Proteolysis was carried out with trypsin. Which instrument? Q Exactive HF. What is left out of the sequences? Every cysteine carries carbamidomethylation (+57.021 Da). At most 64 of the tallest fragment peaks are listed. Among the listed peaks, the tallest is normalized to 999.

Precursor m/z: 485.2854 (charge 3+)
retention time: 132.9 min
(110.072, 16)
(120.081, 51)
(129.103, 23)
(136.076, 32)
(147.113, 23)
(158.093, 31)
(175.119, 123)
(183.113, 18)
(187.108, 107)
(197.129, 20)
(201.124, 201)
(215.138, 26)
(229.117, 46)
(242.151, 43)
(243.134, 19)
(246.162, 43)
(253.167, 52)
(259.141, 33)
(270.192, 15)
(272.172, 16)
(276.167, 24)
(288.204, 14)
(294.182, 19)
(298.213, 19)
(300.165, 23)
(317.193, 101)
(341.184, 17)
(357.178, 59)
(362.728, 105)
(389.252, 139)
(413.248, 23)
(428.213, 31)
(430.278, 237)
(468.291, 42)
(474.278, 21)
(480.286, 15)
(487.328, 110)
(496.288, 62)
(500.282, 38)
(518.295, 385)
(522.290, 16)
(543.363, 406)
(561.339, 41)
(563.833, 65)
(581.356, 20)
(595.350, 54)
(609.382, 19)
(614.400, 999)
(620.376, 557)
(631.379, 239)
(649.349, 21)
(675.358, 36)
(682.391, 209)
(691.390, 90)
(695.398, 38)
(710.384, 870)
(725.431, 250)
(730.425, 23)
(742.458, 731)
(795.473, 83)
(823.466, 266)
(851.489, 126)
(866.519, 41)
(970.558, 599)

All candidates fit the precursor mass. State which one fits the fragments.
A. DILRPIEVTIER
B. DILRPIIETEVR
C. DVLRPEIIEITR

Choice C (DVLRPEIIEITR).

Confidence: near certain, 99%
Fragment matches: 158.09 [y1-17] | 175.12 [y1] | 187.11 [a2] | 197.13 [internal-IT-18] | 215.14 [internal-IT] | 243.13 [internal-EI] | 259.14 [y2-17] | 270.19 [internal-LR] | 276.17 [y2] | 389.25 [y3] | 496.29 [internal-LRPE] | 500.28 [y4-18] | 518.30 [y4] | 563.83 [y9^2+] | 620.38 [y10^2+] | 631.38 [y5] | 682.39 [a6] | 695.40 [internal-PEIIEI] | 710.38 [b6] | 795.47 [a7] | 823.47 [b7] | 970.56 [y8]